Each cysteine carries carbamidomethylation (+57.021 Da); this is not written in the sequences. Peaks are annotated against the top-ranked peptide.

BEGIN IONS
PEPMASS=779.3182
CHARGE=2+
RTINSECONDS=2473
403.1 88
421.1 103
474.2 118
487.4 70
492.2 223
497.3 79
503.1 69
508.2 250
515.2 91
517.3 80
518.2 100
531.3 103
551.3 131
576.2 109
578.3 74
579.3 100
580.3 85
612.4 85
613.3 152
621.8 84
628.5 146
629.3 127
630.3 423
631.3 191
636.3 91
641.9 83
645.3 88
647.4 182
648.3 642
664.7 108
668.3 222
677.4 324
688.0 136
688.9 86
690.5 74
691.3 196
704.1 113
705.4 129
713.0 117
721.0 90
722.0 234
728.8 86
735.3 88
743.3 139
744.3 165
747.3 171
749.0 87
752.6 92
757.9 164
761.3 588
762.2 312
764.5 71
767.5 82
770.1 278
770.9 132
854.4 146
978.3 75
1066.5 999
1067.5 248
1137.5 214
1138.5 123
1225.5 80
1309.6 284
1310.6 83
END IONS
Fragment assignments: y4 = 576.2; y5 = 691.3; y6 = 854.4; y8 = 1066.5; y9 = 1137.5; y11 = 1309.6; y12^2+ = 728.8; b4 = 421.1; b5 = 492.2; b11 = 1225.5; b12^2+ = 677.4; b4-H2O = 403.1; b5-H2O = 474.2; y8 isotope = 1067.5; y11 isotope = 1310.6
Candidates, best first:
1) TM[Oxidation]GDAPDYDRSQW (confident)
Modifications: oxidation on M2
Elemental formula: C65H92N18O25S
Bond coverage: 9 of 12
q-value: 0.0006
Measured neutral mass: 1556.622 Da

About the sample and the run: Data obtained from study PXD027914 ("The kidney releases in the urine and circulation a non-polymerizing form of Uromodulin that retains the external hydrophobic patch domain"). Taxonomy: Homo sapiens. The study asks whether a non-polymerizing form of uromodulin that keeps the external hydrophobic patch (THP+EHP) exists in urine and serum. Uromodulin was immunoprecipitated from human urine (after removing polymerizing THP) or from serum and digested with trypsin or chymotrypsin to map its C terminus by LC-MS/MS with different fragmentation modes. Protein cleavage by chymotrypsin. Fragmentation by CID. Fragments were measured at unit resolution, so match them within 0.5 m/z.